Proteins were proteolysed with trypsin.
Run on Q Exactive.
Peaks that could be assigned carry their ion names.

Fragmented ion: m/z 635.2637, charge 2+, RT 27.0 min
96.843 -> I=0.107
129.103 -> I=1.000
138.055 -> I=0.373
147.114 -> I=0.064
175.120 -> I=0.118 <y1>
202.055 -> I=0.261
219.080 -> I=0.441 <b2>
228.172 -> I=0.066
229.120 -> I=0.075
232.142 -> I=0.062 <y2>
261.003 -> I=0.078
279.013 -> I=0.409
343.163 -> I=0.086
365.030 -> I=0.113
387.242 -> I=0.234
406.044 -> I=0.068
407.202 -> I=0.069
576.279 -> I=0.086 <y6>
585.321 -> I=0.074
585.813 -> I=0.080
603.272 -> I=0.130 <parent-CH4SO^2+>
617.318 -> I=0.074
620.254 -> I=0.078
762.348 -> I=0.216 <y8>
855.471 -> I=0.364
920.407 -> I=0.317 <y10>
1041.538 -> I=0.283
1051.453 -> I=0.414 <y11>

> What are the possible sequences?
AM(ox)MGTGEASGEGR [0.99]

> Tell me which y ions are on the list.
y1, y2, y6, y8, y10 and y11.

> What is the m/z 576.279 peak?
The m/z 576.279 peak is y6, meaning the last 6 residues (ASGEGR), charge 1+.